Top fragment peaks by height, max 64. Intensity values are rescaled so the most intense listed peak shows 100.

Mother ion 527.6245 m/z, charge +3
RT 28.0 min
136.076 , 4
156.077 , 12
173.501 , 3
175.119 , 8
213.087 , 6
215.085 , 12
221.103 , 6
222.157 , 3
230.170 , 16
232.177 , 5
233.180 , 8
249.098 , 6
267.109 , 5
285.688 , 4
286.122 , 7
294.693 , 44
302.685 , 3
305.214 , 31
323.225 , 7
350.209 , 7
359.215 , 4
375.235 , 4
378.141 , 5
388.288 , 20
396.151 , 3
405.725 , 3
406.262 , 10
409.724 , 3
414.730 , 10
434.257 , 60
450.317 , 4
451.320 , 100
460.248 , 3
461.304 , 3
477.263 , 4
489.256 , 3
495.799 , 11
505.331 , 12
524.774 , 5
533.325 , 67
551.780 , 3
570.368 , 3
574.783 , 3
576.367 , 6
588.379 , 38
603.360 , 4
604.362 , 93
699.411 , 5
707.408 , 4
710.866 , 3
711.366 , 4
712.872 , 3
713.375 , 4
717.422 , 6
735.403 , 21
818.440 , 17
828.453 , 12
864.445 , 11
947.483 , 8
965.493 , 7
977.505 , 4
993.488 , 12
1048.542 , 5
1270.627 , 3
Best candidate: [+304.2071]-EVVMDDHK[+304.2071]
Reliability: 0.95
Modifications: a TMTpro tag on the N-terminus and a TMTpro tag on K8 | Chemical formula: C56[13C]14H115N13[15N]4O21S | Intensity explained: 51% | Bond coverage: 5 of 7 | Measured neutral mass: 1579.852 Da | Residues whose order the peaks leave open: V3-M4
Fragment ions:
136.076 , 4 "?"
156.077 , 12 "?"
173.501 , 3 "?"
175.119 , 8 "?"
213.087 , 6 "?"
215.085 , 12 "?"
221.103 , 6 "?"
222.157 , 3 "?"
230.170 , 16 "?"
232.177 , 5 "?"
233.180 , 8 "?"
249.098 , 6 "?"
267.109 , 5 "?"
285.688 , 4 "?"
286.122 , 7 "?"
294.693 , 44 "y2 2+"
302.685 , 3 "?"
305.214 , 31 "tag ion"
323.225 , 7 "?"
350.209 , 7 "?"
359.215 , 4 "?"
375.235 , 4 "?"
378.141 , 5 "?"
388.288 , 20 "?"
396.151 , 3 "?"
405.725 , 3 "?"
406.262 , 10 "a1"
409.724 , 3 "y4 2+"
414.730 , 10 "?"
434.257 , 60 "b1"
450.317 , 4 "?"
451.320 , 100 "y1"
460.248 , 3 "?"
461.304 , 3 "?"
477.263 , 4 "?"
489.256 , 3 "?"
495.799 , 11 "?"
505.331 , 12 "a2"
524.774 , 5 "y6 2+"
533.325 , 67 "b2"
551.780 , 3 "?"
570.368 , 3 "y2-H2O"
574.783 , 3 "?"
576.367 , 6 "?"
588.379 , 38 "y2"
603.360 , 4 "?"
604.362 , 93 "?"
699.411 , 5 "?"
707.408 , 4 "?"
710.866 , 3 "?"
711.366 , 4 "?"
712.872 , 3 "?"
713.375 , 4 "?"
717.422 , 6 "?"
735.403 , 21 "?"
818.440 , 17 "y4"
828.453 , 12 "?"
864.445 , 11 "?"
947.483 , 8 "?"
965.493 , 7 "a6"
977.505 , 4 "?"
993.488 , 12 "b6"
1048.542 , 5 "y6"
1270.627 , 3 "?"

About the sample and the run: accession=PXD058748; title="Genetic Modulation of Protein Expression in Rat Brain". The sample material stems from Rattus norvegicus. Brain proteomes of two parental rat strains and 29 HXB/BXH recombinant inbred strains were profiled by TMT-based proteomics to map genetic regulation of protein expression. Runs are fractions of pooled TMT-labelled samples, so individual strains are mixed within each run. Digestion protease: trypsin. Setup: Orbitrap Fusion, HCD.